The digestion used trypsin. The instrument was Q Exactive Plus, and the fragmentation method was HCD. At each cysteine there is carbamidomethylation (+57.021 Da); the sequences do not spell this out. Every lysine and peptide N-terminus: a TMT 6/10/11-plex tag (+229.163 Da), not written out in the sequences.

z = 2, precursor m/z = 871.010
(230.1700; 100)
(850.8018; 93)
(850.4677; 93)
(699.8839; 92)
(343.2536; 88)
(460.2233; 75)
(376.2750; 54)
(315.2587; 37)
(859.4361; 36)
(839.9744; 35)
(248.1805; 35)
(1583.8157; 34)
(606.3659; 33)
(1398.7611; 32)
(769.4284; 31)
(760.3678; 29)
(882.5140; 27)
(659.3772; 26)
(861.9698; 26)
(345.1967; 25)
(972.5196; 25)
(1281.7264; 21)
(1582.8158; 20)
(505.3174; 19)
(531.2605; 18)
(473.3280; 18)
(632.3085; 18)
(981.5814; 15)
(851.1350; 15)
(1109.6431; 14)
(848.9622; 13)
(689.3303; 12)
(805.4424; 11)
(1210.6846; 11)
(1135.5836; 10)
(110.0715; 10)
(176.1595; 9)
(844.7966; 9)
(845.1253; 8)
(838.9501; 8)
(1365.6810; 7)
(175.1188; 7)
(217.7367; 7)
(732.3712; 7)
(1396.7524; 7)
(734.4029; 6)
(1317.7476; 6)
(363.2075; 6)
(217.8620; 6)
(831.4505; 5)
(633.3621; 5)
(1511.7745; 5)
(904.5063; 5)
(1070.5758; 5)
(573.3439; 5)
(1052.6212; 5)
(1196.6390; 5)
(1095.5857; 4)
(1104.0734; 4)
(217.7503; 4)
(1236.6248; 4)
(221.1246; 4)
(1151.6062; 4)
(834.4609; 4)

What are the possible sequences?
IPPTAQVATCPK
Certainty: secure, 99%

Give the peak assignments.
y1 376.28, y2 473.33, y3 633.36, y4 734.40, y5 805.44, y6 904.51, y11 1398.76, y11(2+) 699.88, b1 343.25, a1 315.26, whole tag 230.17
Probably mixed in: DDATGAVLYTEK/2 at m/z 870.98, with b2 460.22, y2 505.32, b3 531.26, y3 606.37, b4 632.31, b5 689.33, b6 760.37, y4 769.43, b7 859.44, y5 882.51, b8 972.52, y6 981.58, y7 1052.62, y8 1109.64, b9 1135.58, y9 1210.68, b10 1236.62, y10 1281.73, y11 1396.75